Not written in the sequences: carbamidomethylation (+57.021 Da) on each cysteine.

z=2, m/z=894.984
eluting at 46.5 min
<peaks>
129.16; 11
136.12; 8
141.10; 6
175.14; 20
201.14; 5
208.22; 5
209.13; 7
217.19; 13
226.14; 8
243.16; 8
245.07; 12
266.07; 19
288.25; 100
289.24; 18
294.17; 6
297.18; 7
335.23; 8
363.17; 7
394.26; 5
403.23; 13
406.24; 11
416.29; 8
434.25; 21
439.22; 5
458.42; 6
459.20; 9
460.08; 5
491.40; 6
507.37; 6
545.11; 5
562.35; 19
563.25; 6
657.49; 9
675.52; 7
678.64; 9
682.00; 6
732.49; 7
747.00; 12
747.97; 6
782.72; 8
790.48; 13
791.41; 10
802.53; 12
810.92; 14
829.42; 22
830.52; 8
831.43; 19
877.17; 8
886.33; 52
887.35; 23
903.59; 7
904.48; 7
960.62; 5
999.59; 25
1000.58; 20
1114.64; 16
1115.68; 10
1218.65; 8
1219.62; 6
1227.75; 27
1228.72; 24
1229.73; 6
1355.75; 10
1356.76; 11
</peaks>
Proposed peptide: APGAHKLDIGPITDDIR (confidence 99%)
Theoretical neutral mass: 1787.9530 Da
Matched intensity: 68%
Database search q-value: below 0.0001
Source protein: Long-chain-fatty-acid--AMP ligase FadD32 (fadD32, A0R618)
Neutral mass: 1787.953 Da
Marked peaks: 141.10 is a2; 175.14 is y1; 208.22 is b3-H2O; 209.13 is b3-NH3; 226.14 is b3; 288.25 is y2; 297.18 is b4; 403.23 is y3; 406.24 is a5; 416.29 is b5-H2O; 434.25 is b5; 491.40 is y9-H2O²⁺; 562.35 is b6; 563.25 is b6+i; 657.49 is b7-H2O; 675.52 is b7; 678.64 is y12²⁺; 732.49 is y6; 747.00 is y13²⁺; 782.72 is y14²⁺; 790.48 is b8; 810.92 is y15²⁺; 829.42 is y7; 830.52 is y7+i; 886.33 is p-H2O²⁺; 903.59 is b9; 960.62 is b10; 999.59 is y9; 1000.58 is y9+i; 1114.64 is y10; 1115.68 is y10+i; 1227.75 is y11; 1228.72 is y11+i; 1355.75 is y12; 1356.76 is y12+i

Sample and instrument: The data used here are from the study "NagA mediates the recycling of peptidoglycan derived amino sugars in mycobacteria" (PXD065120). Sampled organism(s): Mycolicibacterium smegmatis. Recorded for this sample: material: whole cells; medium: Middlebrook 7H9; time: mid-exponential phase (OD600 0.8); genotype: wild type. Digest: trypsin. MS used: Orbitrap Fusion. Fragments were measured at unit resolution, so match them within 0.5 m/z.